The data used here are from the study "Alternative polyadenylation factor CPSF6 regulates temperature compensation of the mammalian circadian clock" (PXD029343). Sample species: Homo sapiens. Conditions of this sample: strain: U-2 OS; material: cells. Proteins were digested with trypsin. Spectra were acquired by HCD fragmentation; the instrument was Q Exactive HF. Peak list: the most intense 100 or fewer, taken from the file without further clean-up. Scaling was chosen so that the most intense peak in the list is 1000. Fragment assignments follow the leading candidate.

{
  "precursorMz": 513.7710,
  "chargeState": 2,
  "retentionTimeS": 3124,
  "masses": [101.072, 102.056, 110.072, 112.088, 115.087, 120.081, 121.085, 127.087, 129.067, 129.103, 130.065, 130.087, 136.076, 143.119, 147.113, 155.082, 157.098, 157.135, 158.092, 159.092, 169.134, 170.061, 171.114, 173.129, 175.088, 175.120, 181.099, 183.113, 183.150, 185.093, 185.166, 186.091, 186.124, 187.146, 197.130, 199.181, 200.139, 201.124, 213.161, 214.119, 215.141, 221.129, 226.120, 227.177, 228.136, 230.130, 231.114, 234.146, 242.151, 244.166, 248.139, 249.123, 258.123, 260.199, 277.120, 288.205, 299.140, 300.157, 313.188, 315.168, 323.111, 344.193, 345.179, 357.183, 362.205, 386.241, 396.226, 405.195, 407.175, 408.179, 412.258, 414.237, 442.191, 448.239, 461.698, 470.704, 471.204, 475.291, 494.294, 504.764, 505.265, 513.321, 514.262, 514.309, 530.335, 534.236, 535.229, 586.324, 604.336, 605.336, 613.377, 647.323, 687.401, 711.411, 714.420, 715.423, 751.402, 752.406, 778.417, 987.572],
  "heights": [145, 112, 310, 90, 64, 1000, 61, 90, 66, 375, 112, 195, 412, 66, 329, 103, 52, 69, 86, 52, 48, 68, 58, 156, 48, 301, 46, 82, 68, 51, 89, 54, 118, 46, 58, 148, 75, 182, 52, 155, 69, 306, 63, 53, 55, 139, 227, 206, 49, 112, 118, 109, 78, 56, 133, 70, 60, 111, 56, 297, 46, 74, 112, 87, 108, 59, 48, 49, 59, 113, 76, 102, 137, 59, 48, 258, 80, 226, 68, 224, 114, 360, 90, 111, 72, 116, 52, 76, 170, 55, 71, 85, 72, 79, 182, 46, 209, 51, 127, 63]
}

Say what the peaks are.
101.072 a_1; 102.056 Imm-E; 120.081 Imm-F; 121.085 Imm-F isotope; 129.103 y_1-H2O; 130.087 y_1-NH3; 147.113 y_1; 234.146 y_2; 248.139 a_2; 258.123 b_2-H2O; 344.193 y_3-H2O; 345.179 y_3-NH3; 362.205 y_3; 405.195 b_3-H2O; 475.291 y_4; 504.764 precursor-H2O^2; 505.265 precursor-H2O^2 isotope; 534.236 b_4-H2O; 586.324 y_5-H2O; 604.336 y_5; 605.336 y_5 isotope; 647.323 b_5-H2O; 751.402 y_6; 752.406 y_6 isotope

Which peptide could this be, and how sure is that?
QFFEIQSK
Assignment confidence: confident

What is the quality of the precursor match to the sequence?
The error is +9.0 ppm, given a calculated m/z of 513.7664.

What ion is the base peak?
The peak at m/z 120.081 is assigned to Imm-F, which represents the immonium ion of phenylalanine.

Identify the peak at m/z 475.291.
The peak at m/z 475.291 is assigned to y_4, which represents the last 4 residues (IQSK), charge 1+.